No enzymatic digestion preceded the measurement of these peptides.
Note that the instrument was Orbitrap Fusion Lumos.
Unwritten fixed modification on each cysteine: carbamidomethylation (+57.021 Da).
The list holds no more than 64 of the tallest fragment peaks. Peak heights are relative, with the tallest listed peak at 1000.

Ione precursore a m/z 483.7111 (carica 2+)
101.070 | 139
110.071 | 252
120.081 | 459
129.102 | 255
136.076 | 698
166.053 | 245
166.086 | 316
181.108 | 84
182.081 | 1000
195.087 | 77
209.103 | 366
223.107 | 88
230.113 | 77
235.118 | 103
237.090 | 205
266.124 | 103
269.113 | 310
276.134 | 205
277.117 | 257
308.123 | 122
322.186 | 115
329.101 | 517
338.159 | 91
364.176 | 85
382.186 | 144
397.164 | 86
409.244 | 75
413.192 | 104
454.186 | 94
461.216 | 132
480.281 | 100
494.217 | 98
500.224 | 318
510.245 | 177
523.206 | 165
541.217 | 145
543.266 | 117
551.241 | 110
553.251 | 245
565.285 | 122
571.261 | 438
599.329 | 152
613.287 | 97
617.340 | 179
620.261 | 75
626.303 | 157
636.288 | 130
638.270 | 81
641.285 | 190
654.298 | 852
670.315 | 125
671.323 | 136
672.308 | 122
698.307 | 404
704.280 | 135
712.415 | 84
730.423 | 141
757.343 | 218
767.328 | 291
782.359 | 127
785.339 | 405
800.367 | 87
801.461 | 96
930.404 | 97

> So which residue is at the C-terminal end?
Y (tyrosine).

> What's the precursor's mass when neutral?
First m/z − 1.00728, then × 2: 965.408 Da.

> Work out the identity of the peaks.
imm H 110.07, imm F 120.08, imm Y 136.08, y1 182.08, int(HGA) 266.12, y2 269.11, y3-H2O 308.12, b3-H2O 364.18, b3 382.19, int(HGAM) 397.16, int(PHGAM) 494.22, b5 510.25, int(PHGAMG) 551.24, a6 613.29, b6 641.29, a7 670.32, b7 698.31, y7-H2O 704.28, a8 757.34, b8-H2O 767.33, b8 785.34

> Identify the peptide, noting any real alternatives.
FPHGAMGSY
Est. probability: 99%
Also possible: none close